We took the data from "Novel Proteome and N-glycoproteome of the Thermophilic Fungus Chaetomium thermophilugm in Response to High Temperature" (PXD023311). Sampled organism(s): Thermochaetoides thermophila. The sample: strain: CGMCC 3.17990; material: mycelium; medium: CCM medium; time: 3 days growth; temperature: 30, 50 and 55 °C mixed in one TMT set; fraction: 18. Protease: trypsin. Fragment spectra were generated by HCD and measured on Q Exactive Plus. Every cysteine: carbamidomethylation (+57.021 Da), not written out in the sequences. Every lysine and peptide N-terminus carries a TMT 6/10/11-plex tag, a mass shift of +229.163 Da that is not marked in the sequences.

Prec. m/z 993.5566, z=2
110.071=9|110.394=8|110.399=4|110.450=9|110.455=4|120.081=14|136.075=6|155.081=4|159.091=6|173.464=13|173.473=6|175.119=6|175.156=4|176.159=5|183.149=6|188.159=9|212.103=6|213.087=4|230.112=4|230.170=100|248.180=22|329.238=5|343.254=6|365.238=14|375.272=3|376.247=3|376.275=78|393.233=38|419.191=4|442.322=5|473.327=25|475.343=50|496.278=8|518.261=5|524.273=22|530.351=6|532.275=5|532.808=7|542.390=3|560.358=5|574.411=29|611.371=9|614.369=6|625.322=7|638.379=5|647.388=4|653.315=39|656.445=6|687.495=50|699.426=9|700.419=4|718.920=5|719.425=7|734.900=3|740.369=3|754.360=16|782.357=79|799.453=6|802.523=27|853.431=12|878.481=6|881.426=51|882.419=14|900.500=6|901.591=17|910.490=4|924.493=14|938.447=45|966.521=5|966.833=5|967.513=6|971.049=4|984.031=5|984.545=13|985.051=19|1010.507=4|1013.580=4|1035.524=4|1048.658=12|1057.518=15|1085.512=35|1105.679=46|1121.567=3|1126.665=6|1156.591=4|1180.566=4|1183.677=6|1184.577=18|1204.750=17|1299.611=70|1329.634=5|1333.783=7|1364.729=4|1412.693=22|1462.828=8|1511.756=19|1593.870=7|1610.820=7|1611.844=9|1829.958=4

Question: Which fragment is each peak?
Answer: 376.275 -> y1 +K; 475.343 -> y2 +V; 574.411 -> y3 +V; 687.495 -> y4 +I; 802.523 -> y5 +D; 901.591 -> y6 +V; 1048.658 -> y7 +F; 1105.679 -> y8 +G; 1204.750 -> y9 +V; 1333.783 -> y10 +E; 1462.828 -> y11 +E; 1593.870 -> y12 +M; 393.233 -> b1 +Y; 524.273 -> b2 +M; 653.315 -> b3 +E; 782.357 -> b4 +E; 881.426 -> b5 +V; 938.447 -> b6 +G; 1085.512 -> b7 +F; 1184.577 -> b8 +V; 1299.611 -> b9 +D; 1412.693 -> b10 +I; 1511.756 -> b11 +V; 1610.820 -> b12 +V; 365.238 -> a1; 496.278 -> a2; 625.322 -> a3; 754.360 -> a4; 853.431 -> a5; 1057.518 -> a7; 1156.591 -> a8; 984.545 -> precursor-H2O++; 419.191 -> int GFVD; 120.081 -> immonium F; 136.075 -> immonium Y; 230.170 -> tag ion; 985.051 -> precursor-H2O++ iso1

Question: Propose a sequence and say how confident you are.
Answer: YMEEVGFVDIVVK
Certainty: 99%

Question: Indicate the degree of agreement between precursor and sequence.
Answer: The theoretical m/z is 993.5547, which gives an error of +1.9 ppm.

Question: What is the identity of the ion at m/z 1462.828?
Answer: m/z 1462.828 is labelled y11, which refers to the last 11 residues (EEVGFVDIVVK), charge 1+.

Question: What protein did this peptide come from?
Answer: Methyltransferase-like protein (CTHT_0004390, G0RZV9, Chaetomium thermophilum), residues 260 to 272.